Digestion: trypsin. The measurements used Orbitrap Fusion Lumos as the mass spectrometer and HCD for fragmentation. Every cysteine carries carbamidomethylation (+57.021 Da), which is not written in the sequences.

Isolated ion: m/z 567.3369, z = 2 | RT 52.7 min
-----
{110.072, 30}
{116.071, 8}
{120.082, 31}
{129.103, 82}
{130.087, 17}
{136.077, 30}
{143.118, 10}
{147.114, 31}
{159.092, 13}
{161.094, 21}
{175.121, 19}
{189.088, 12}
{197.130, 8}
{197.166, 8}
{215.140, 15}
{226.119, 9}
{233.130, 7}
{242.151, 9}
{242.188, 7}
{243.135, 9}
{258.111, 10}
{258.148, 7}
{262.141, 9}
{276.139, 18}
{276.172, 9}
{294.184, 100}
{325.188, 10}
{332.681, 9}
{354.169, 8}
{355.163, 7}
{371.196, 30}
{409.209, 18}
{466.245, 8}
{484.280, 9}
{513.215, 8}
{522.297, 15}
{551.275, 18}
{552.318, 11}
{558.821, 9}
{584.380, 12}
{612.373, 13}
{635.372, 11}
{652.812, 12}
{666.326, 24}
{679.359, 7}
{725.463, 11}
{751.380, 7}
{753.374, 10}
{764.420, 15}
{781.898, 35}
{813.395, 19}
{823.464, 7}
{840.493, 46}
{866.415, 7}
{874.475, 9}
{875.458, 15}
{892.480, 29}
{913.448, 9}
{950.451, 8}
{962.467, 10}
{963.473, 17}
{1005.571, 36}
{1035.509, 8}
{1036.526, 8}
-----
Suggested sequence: KLQEIIDFK (prob. 0.99)
Formula: C53H88N12O15
Calculated mass: 1132.6492 Da
Bond coverage: 8 of 8
Observed mass: 1132.659 Da
Peak labels: y1 147.114, y2 294.184, y3 409.209, y4 522.297, y5 635.372, y6 764.420, y7 892.480, y8 1005.571, b2 242.188, b5 612.373, b6 725.463, b7 840.493, y1-H2O 129.103, y1-NH3 130.087, y2-H2O 276.172, y7-H2O 874.475, y7-NH3 875.458, b7-NH3 823.464, a5 584.380, parent-NH3(2+) 558.821, LQE internal 371.196, LQEI internal 484.280, immonium F 120.082